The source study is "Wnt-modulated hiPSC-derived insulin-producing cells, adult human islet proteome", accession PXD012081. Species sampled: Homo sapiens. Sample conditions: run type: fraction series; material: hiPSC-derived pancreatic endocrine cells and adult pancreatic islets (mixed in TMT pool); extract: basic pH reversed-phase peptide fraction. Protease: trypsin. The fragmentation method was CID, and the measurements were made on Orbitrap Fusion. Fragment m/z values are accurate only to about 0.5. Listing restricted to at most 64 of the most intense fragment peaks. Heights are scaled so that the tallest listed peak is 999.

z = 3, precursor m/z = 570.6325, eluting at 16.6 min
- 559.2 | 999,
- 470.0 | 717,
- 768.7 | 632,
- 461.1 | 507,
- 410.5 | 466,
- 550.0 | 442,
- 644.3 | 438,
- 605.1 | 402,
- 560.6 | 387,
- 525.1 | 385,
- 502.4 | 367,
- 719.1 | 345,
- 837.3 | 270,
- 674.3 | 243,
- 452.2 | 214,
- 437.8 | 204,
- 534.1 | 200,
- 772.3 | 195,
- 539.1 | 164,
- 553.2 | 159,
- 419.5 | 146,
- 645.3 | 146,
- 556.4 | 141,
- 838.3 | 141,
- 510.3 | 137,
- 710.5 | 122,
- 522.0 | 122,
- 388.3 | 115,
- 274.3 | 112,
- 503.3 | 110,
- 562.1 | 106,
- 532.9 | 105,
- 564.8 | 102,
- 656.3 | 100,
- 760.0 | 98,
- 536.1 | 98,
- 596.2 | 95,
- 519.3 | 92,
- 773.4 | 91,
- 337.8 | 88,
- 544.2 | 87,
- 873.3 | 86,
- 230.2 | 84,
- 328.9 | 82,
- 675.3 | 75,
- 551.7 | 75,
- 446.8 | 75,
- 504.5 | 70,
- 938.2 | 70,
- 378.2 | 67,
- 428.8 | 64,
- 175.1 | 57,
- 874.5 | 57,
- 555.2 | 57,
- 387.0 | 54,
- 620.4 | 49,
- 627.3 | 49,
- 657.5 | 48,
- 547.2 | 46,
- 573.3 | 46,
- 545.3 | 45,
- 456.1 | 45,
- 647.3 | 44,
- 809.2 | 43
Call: (tmt)-GSQATYTQAANNVR
Confidence: 99%
Mods: a TMT 6/10/11-plex tag on the N-terminus; Calculated monoisotopic mass: 1708.8696 Da; Share of listed intensity explained: 48%; Backbone bonds with an ion: 7 of 13; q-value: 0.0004; From protein: Inactive pancreatic lipase-related protein 1 (PNLIPRP1, P54315); Residues: 128-141; Stretches of unproven order: G1-T5, A9-N11
Peak labels:
- 175.1: y1
- 274.3: y2
- 388.3: y3
- 644.3: y6
- 772.3: y7
- 387.0: y7^2+
- 873.3: y8
- 519.3: y9^2+
- 674.3: b5
- 837.3: b6
- 470.0: b7^2+
- 534.1: b8^2+
- 719.1: b12^2+
- 768.7: b13^2+
- 627.3: y6-NH3
- 656.3: b5-H2O
- 525.1: b8-H2O^2+
- 502.4: y4 or b3
- 556.4: b4-NH3 or y5-NH3
- 605.1: y11^2+ or b10^2+
- 564.8: prec-H2O^3+
- 645.3: y6 iso1
- 675.3: b5 iso1
- 773.4: y7 iso1
- 838.3: b6 iso1